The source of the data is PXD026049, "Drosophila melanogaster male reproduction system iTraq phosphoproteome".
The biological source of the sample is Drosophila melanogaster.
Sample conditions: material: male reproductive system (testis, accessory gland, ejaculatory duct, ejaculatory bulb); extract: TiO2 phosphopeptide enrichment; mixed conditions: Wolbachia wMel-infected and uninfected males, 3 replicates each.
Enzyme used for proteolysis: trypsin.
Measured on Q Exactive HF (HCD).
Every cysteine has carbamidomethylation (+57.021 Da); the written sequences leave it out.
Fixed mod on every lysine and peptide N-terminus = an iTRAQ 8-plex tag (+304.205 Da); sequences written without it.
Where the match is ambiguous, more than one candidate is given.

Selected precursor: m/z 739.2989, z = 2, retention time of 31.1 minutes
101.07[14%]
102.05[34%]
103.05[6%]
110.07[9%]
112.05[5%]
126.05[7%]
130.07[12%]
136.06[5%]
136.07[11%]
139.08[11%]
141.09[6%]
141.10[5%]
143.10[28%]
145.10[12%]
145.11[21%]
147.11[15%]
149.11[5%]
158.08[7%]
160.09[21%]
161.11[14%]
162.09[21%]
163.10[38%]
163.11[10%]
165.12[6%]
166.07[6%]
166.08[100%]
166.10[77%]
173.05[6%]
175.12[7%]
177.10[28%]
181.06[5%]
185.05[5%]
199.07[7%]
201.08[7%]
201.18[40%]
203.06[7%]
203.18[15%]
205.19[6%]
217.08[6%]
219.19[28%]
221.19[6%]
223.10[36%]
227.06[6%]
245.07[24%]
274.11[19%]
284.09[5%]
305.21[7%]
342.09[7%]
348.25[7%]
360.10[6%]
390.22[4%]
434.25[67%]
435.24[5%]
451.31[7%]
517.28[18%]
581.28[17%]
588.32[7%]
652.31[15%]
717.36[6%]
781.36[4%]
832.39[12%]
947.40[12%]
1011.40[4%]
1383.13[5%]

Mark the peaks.
102.05 (imm(E)) | 166.08 (y_1+) | 223.10 (y_2+) | 305.21 (tag ion) | 342.09 (internal EDD-H2O) | 360.10 (internal EDD) | 434.25 (b_1+) | 517.28 (b_2-CH4SO+) | 581.28 (b_2+) | 588.32 (b_3-CH4SO+) | 652.31 (b_3+) | 717.36 (b_4-CH4SO+) | 781.36 (b_4+) | 832.39 (b_5-CH4SO+) | 1011.40 (b_6+)

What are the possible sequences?
EM(+15.99)AEDDEDGF
Est. probability: 0.99

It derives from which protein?
Probable 26S proteasome non-ATPase regulatory subunit 3 (Rpn3, P25161), residues 485 to 494.

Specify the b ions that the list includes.
b1, b2, b3, b4 and b6.

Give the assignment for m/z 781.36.
m/z 781.36 is identified as b_4+, representing the first 4 residues (EMAE), charge 1+.

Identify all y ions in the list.
y1 and y2.